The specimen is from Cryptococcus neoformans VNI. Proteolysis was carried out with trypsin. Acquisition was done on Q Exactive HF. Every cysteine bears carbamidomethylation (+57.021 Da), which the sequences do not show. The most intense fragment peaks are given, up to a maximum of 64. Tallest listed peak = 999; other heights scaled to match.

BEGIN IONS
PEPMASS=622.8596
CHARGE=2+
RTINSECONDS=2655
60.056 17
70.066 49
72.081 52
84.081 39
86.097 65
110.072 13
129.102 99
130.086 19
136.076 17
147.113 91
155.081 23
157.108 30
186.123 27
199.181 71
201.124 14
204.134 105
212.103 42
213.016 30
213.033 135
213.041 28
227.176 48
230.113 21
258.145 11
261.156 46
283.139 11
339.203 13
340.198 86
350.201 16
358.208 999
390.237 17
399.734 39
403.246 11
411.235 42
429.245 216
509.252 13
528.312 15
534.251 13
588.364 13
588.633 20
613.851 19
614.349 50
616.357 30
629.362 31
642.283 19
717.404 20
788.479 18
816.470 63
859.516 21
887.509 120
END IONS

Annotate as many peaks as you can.
147.113 y1 | 204.134 y2 | 261.156 y3 | 358.208 y4 | 429.245 y5 | 528.312 y6 | 629.362 y7 | 403.246 b3 | 616.357 b5 | 717.404 b6 | 816.470 b7 | 887.509 b8 | 129.102 y1-H2O | 130.086 y1-NH3 | 186.123 y2-H2O | 340.198 y4-H2O | 350.201 b6-H2O++ | 399.734 b7-H2O++ | 588.364 a5 | 788.479 a7 | 859.516 a8 | 613.851 p-H2O++ | 614.349 p-NH3++ | 155.081 internal PG | 201.124 internal VT | 212.103 internal PGG | 283.139 internal APGG | 70.066 immonium P | 72.081 immonium V | 84.081 immonium K-NH3

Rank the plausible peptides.
RFVNVTVAPGGK [0.99]

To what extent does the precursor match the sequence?
The error is +0.8 ppm relative to the theoretical m/z of 622.8591.

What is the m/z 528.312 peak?
For m/z 528.312, the assignment is y6: the last 6 residues (VAPGGK), charge 1+.

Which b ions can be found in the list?
b3, b5, b6, b7 and b8.